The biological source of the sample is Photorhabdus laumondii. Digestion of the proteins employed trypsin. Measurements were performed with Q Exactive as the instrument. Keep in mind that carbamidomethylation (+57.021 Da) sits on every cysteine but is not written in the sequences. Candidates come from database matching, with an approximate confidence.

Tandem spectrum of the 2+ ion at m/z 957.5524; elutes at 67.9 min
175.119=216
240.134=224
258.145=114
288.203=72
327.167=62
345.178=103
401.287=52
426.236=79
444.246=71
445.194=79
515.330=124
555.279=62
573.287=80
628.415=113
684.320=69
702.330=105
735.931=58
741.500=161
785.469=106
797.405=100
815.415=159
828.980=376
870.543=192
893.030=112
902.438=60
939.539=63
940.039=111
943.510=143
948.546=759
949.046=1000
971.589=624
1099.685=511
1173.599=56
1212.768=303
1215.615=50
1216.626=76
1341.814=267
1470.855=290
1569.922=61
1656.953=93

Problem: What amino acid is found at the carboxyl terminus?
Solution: R, arginine.

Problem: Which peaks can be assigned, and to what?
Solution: y1 175.119, b2-H2O 240.134, b2 258.145, y2 288.203, b3-H2O 327.167, b3 345.178, y3 401.287, b4-H2O 426.236, b4 444.246, internal SVEE 445.194, y4 515.330, b5-H2O 555.279, b5 573.287, y5 628.415, b6-H2O 684.320, b6 702.330, y12^2 735.931, y6 741.500, y13^2 785.469, b7-H2O 797.405, b7 815.415, y14^2 828.980, y7 870.543, y15^2 893.030, b8 943.510, prec-H2O^2 948.546, prec-H2O^2 isotope 949.046, y8 971.589, y9 1099.685, b10 1173.599, y10 1212.768, y11 1341.814, y12 1470.855, y13 1569.922, y14 1656.953

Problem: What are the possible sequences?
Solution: EKSVEELKTELLNLLR (high)

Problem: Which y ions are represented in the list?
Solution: y1, y2, y3, y4, y5, y6, y7, y8, y9, y10, y11, y12, y13, y14 and y15.

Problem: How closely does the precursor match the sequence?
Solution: The calculated m/z is 957.5489, so the error is +3.6 ppm.